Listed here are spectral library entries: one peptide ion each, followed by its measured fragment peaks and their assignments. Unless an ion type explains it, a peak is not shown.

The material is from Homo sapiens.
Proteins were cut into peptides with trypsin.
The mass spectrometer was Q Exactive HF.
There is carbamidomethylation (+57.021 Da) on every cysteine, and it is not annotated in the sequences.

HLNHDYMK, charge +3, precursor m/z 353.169
110.07/999(immonium H) 129.10/401(y1-H2O) 130.09/205(y1-NH3) 136.08/477(immonium Y) 147.11/241(y1) 223.16/80(a2) 251.15/97(b2) 251.63/75(b4(2+)) 278.15/66(y2) 300.63/83(b5-NH3(2+))
309.14/525(b5(2+)) 347.18/121(b3-H2O) 365.20/71(b3) 382.16/49(b6-NH3(2+)) 390.68/117(b6(2+)) 441.22/62(y3) 556.24/54(y4) 617.28/110(b5)
Confidence in the match: 99%

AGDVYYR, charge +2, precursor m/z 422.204
112.09/119(immonium R-NH3) 129.07/228(b2) 136.08/435(immonium Y) 158.09/302(y1-NH3) 175.12/999(y1) 244.09/169(b3) 338.18/124(y2) 501.25/306(y3) 600.31/252(y4) 772.36/204(y6)
Confidence in the match: 99%